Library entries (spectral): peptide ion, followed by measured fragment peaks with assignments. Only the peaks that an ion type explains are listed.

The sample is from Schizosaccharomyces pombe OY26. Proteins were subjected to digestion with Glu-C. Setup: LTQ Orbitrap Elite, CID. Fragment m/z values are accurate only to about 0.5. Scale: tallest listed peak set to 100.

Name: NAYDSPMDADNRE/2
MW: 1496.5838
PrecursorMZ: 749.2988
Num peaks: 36
331.09 4 b3-H2O
349.23 16 b3
350.17 4 b3 13C
418.14 22 y3
419.31 6 y3 13C
447.23 3 b4-NH3
464.12 5 b4
474.19 4 y8++
516.21 4 y4-NH3
517.65 9 y9++
533.24 30 y4
551.17 12 b5
604.27 21 y5
605.41 4 y5 13C
647.92 16 y11-H2O++
656.89 24 y11++
692.24 3 y12++
702.29 3 y6-NH3
719.29 26 y6
720.43 7 y6 13C
779.28 3 b7
850.28 7 y7
894.32 6 b8
895.41 3 b8 13C
947.35 100 y8
948.37 41 y8 13C
965.36 4 b9
1016.41 3 y9-H2O
1034.38 36 y9
1035.39 17 y9 13C
1080.29 4 b10
1131.41 7 y10-H2O
1149.46 36 y10
1150.57 16 y10 13C
1312.52 16 y11
1313.69 11 y11 13C
Posterior probability: 0.99

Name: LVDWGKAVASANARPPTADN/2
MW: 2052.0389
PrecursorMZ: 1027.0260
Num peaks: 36
571.32 10 b5
597.29 19 y6-NH3
614.27 34 y6
699.40 7 b6
752.41 20 y7-H2O or b7-H2O
770.46 32 y7 or b7
823.48 6 y8-H2O
824.41 9 y8-NH3
841.49 17 y8
842.45 9 y8 13C
863.64 14 y17++
869.49 15 b8
912.62 9 a9
920.99 6 y18++
938.43 11 y9-NH3
940.54 11 b9
955.53 27 y9
956.69 8 y9 13C
961.25 55 b19++
1096.57 32 y11-NH3
1097.53 9 y11-NH3 13C
1113.58 51 y11
1114.78 18 y11 13C
1166.67 6 y12-H2O
1167.60 55 y12-NH3
1168.74 24 y12-NH3 13C
1184.64 100 y12
1185.81 39 y12 13C
1266.71 28 b13-NH3 or y13-NH3
1283.74 51 y13
1284.73 26 y13 13C
1337.72 27 y14-NH3
1338.76 12 y14-NH3 13C
1354.78 50 y14
1355.75 22 y14 13C
1439.82 39 b14
Posterior probability: 0.99

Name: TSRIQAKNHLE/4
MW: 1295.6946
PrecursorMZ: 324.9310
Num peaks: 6
148.06 5 y1
261.15 4 y2
356.34 4 y6++
370.39 13 y9+++
393.60 18 b7++ or y10-H2O+++
399.42 100 y10+++
Posterior probability: 0.95

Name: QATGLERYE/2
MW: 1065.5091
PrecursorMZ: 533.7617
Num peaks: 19
200.06 6 b2
284.04 6 b3-NH3
311.07 12 y2
341.15 25 b4-NH3
434.31 22 y7++
454.26 20 b5-NH3
467.24 36 y3
468.23 8 y3 13C
471.34 5 b5
582.27 6 b6-H2O
596.27 100 y4
597.30 23 y4 13C
709.37 16 y5
739.40 14 b7-NH3
766.41 31 y6
767.40 11 y6 13C
867.45 49 y7
868.47 19 y7 13C
902.47 10 b8-NH3
Posterior probability: 0.99

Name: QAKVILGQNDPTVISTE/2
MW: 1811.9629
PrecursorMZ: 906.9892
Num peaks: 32
410.19 12 b4-NH3
449.13 21 y4
522.32 14 b5-H2O
523.46 20 b5-NH3
540.42 25 b5
635.38 23 b6-H2O
636.40 38 b6-NH3
653.35 40 b6
683.04 17 b13++
692.58 11 b7-H2O
693.43 12 b7-NH3
710.42 20 b7
739.37 30 b14++
746.53 68 y7
820.45 14 b8-H2O
838.57 16 b8
935.43 10 b9-NH3
952.54 23 b9
1049.54 40 b10-H2O
1050.58 42 b10-NH3
1051.69 10 b10-NH3 13C
1067.55 86 b10
1068.74 14 b10 13C
1160.67 62 y11
1265.73 10 b12
1273.80 45 y12
1346.65 18 b13-H2O
1347.73 69 b13-NH3
1364.72 100 b13
1365.74 18 b13 13C
1460.76 42 b14-NH3
1477.84 48 b14
Posterior probability: 0.99